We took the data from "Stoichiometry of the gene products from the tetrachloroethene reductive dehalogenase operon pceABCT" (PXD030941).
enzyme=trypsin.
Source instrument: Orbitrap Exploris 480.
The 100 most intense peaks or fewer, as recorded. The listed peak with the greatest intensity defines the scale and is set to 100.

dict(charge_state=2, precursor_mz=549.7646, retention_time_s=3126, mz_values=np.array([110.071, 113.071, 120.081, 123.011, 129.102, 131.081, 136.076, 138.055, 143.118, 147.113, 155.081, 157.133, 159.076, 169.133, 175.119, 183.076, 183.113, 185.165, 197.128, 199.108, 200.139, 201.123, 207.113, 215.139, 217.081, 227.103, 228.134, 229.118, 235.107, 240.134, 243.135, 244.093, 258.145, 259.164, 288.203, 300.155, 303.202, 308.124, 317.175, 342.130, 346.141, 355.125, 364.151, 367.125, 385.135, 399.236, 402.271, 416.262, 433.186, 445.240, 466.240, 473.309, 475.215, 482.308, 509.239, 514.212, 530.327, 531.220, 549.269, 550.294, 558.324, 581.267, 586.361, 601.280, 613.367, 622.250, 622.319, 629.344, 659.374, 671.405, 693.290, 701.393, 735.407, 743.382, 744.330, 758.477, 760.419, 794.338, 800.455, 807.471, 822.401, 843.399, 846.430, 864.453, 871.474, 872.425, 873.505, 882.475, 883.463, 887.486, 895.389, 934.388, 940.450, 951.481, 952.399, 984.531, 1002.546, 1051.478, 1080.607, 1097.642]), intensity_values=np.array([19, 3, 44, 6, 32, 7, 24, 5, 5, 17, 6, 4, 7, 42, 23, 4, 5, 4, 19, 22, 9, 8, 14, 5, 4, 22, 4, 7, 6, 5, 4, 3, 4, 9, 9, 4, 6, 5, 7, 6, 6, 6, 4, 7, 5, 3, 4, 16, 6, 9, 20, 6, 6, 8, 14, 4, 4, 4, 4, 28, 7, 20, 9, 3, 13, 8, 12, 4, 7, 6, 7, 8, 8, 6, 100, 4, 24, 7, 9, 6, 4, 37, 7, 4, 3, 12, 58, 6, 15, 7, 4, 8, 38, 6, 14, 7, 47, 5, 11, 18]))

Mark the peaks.
y6 = 744.330; immonium F = 120.081; y8 = 940.450; y7 = 843.399; immonium Y = 136.076; y1 = 175.119; y5 = 581.267; y4 = 466.240; a2 = 131.081; b2 = 159.076; internal-PVYD = 475.215; a3 = 228.134

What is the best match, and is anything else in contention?
GTPVYDFSGR
Reliability: secure
Close rivals: n/a

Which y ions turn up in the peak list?
y1, y4, y5, y6, y7 and y8.

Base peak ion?
m/z 744.330 = y6; the last 6 residues (YDFSGR), charge 1+.

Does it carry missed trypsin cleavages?
It has none.